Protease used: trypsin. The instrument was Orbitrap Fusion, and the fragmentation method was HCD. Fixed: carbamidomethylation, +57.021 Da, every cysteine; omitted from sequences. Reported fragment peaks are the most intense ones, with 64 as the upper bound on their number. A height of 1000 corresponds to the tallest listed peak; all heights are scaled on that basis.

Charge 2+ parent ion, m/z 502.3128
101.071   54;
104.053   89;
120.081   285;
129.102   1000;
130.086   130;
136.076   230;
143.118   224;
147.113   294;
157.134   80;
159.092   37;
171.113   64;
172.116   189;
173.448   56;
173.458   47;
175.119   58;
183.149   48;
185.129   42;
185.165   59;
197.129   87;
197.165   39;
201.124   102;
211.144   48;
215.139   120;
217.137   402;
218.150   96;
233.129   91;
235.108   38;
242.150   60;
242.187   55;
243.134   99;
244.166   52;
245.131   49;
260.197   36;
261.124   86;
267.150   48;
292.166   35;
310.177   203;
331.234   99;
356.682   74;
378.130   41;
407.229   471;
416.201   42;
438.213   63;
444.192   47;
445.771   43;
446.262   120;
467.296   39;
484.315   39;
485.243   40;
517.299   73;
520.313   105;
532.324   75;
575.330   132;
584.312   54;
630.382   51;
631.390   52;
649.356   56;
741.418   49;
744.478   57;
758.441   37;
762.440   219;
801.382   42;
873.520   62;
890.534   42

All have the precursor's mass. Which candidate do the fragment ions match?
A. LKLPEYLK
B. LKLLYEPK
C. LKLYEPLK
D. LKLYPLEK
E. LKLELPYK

(E)

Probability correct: 99%
Peak annotations:
147.113 y1
310.177 y2
407.229 y3
520.313 y4
649.356 y5
762.440 y6
890.534 y7
445.771 y7²⁺
242.187 b2
484.315 b4
129.102 y1-H2O
130.086 y1-NH3
292.166 y2-H2O
136.076 immonium Y